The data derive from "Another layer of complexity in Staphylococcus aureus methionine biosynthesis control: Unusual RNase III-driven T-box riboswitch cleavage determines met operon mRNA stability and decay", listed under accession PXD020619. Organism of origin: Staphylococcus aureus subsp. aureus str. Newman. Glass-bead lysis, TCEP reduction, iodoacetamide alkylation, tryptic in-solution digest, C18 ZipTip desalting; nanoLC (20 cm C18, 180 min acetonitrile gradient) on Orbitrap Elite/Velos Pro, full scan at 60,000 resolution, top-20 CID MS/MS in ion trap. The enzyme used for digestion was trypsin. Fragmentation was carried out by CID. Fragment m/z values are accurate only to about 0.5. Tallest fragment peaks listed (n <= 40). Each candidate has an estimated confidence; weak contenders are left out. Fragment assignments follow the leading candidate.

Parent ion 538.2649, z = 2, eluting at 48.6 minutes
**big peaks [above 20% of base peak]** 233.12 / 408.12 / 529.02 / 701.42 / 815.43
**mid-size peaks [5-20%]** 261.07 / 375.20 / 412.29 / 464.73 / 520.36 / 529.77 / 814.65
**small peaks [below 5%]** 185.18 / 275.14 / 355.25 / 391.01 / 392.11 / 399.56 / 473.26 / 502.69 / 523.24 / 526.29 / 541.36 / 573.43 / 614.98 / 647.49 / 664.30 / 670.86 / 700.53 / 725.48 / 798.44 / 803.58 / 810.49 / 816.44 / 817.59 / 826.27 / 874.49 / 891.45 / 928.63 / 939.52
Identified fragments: 185.18 is y1, 233.12 is a2, 261.07 is b2, 355.25 is y3, 375.20 is b3, 408.12 is y7(2+), 412.29 is y4, 464.73 is y8(2+), 523.24 is y5-18, 529.02 is parent-18(2+), 664.30 is b5, 701.42 is y6, 798.44 is y7-17, 815.43 is y7, 816.44 is y7+i, 891.45 is b8
Proposed sequence: FINC(cam)EGGIR(+10) (confidence 99%)
Elemental formula: C39[13C]6H72N10[15N]4O14S; Theoretical neutral mass: 1074.5156 Da; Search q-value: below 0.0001; From protein: Rhamnogalacturonase A/B/Epimerase-like pectate lyase domain-containing protein (NWMN_1855, A0A0H3KHK9); Position in protein: 258-266; Species: Staphylococcus aureus; Residues the ladder does not order: C4-E5, G7-I8